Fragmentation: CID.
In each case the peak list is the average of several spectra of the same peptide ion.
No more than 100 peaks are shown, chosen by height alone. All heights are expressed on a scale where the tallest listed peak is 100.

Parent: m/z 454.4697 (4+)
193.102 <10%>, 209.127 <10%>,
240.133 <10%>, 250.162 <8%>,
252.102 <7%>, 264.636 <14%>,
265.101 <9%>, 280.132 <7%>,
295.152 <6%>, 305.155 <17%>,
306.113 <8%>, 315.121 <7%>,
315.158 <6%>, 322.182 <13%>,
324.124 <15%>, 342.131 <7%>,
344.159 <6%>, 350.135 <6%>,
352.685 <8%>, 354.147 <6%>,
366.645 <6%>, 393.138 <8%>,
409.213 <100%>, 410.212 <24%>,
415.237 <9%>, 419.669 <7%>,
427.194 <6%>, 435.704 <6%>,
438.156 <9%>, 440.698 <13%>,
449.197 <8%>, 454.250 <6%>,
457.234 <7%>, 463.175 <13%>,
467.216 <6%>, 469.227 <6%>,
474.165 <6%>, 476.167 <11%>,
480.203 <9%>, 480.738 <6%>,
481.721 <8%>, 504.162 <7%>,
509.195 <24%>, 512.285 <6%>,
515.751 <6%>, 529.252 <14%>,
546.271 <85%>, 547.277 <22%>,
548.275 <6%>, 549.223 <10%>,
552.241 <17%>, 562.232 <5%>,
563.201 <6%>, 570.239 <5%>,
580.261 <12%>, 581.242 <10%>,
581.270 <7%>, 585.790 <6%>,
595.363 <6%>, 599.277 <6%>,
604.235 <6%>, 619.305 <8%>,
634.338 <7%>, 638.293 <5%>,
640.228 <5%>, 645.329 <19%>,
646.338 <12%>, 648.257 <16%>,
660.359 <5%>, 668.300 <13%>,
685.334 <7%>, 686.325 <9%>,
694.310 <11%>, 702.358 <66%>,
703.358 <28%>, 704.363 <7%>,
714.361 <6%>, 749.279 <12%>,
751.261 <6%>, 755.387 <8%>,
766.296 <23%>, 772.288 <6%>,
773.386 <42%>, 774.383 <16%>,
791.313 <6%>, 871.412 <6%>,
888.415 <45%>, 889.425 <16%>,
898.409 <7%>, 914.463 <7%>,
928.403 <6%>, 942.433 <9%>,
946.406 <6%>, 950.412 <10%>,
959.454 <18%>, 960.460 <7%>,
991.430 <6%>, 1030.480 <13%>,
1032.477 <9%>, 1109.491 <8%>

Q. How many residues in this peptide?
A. Its length is 17 residues.

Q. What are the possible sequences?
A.
- YIDAHNAAADAGVHSFR (99%)

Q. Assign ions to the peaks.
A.
internal HN: 252.10
y4-H2O 2+: 264.64
y2-NH3: 305.16
internal ADAG: 315.12
y2: 322.18
internal DAH: 324.12
y3: 409.21
y3 isotope: 410.21
y8-H2O 2+: 435.70
y10 2+: 515.75
y4-NH3: 529.25
y4: 546.27
y4 isotope: 547.28
y4 2nd isotope: 548.28
y12-H2O 2+: 599.28
y5: 645.33
y5 isotope: 646.34
y13-NH3 2+: 668.30
y6-NH3: 685.33
y6: 702.36
y6 isotope: 703.36
y6 2nd isotope: 704.36
y7-H2O: 755.39
y7: 773.39
y7 isotope: 774.38
y8: 888.42
y8 isotope: 889.43
y9-NH3: 942.43
y9: 959.45
y9 isotope: 960.46
y10: 1030.48

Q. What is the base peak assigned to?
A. m/z 409.213 is assigned as y3, that is, the last 3 residues (SFR), charge 1+.

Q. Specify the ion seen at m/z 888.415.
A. Identity of m/z 888.415: y8 - the last 8 residues (DAGVHSFR), charge 1+.

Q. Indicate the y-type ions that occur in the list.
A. y2, y3, y4, y5, y6, y7, y8, y9 and y10.